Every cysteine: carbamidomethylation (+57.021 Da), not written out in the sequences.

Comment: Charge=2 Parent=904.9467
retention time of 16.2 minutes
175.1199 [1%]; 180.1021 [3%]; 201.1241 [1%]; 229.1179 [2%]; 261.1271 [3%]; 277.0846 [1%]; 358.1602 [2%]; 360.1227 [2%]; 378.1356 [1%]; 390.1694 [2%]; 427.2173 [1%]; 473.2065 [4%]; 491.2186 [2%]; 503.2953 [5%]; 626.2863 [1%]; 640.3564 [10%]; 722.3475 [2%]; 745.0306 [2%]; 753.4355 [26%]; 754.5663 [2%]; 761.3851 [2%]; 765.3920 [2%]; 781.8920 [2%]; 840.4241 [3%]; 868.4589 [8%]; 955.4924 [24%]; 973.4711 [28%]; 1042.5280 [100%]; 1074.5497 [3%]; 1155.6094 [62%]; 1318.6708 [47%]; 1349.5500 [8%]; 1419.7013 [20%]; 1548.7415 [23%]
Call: LM[Oxidation]ETYISSDIHSIQR, confident
Molecular formula: C77H125N21O27S
Monoisotopic mass: 1807.8774 Da
Error: +0.8 ppm
Backbone bonds with an ion: 11 of 14
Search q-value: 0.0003
From protein: Alpha-1,4 glucan phosphorylase (BN1205_094750, A0A125YFU7)
Organism: Toxoplasma gondii
Observed mass: 1807.879 Da
Peak identities: y1 (175.1199), y4 (503.2953), y5 (640.3564), y6 (753.4355), y7 (868.4589), y8 (955.4924), y9 (1042.5280), y10 (1155.6094), y11 (1318.6708), y12 (1419.7013), y13 (1548.7415), b2 (261.1271), b3 (390.1694), b4 (491.2186), b4-CH4SO (427.2173), b4-H2O (473.2065), int(IS) (201.1241), int(DI) (229.1179), int(M[Oxidation]E) (277.0846), int(M[Oxidation]ET-H2O) (360.1227), int(M[Oxidation]ET) (378.1356)

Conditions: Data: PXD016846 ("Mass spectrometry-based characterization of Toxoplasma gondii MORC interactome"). Organisms in this study: Toxoplasma gondii RH and Toxoplasma gondii PRU. Protein digestion was performed with trypsin.